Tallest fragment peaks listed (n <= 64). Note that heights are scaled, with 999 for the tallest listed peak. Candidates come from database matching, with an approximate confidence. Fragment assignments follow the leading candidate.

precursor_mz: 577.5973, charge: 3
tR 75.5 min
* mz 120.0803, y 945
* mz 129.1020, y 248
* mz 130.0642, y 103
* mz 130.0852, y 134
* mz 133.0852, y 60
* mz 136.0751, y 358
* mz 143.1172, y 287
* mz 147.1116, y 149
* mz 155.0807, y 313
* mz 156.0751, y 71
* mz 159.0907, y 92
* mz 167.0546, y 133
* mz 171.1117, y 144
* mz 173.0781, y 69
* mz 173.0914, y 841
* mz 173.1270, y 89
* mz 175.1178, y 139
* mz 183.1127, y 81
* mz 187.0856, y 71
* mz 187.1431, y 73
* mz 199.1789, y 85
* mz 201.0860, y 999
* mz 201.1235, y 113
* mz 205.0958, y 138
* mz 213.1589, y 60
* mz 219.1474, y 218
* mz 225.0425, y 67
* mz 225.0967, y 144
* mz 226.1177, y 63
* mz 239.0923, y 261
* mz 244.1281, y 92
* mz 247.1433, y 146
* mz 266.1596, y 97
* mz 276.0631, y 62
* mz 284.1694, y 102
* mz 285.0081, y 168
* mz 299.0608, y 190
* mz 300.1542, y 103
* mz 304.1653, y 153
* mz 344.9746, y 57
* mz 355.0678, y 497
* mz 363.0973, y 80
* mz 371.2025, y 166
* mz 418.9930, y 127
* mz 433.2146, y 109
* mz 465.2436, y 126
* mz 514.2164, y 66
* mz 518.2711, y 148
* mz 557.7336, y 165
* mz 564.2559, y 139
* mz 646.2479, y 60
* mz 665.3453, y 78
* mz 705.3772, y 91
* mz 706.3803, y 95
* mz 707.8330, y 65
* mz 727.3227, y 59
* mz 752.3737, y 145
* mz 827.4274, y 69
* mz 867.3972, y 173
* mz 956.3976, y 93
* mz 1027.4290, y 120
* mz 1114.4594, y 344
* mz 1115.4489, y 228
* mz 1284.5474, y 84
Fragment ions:
ion	m/z
y1	147.1116
y2	284.1694
y3	371.2025
y4	518.2711
y5	665.3453
y6	752.3737
y7	867.3972
y8	1027.4290
y8^2	514.2164
y9	1114.4594
y9^2	557.7336
b2	201.0860
b3	300.1542
y1-18	129.1020
y1-17	130.0852
y2-18	266.1596
a2	173.0914
int GI-28	143.1172
int GI	171.1117
int IS-28	173.1270
int IS-18	183.1127
int IS	201.1235
int FG	205.0958
int VF-28	219.1474
int SH	225.0967
int VF	247.1433
int C(+57.02)D	276.0631
int VFG	304.1653
int SC(+57.02)D	363.0973
Imm-F	120.0803
What it could be:
1) AEVFGISC(+57.02)DSFFSHK (confidence 99%)
Modifications: carbamidomethylation on C8
Calculated monoisotopic mass: 1729.7770 Da
Error: -4.0 ppm
Backbone bonds with an ion: 11 of 14
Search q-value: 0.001
Order not fixed by the main ion series: A1-E2, F4-I6

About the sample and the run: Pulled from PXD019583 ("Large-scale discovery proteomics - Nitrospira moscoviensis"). Species sampled: Nitrospira moscoviensis. Conditions of this sample: run type: fraction series; strain: M-1; genome: NZ_CP011801.1; material: cells; medium: NOB mineral salts medium with nitrite; setting: membrane bioreactor, steady state; extract: soluble protein fraction, high pH reversed-phase fractionated; fraction: high pH fraction 6. The enzyme used for digestion was trypsin. Instrument = Q Exactive.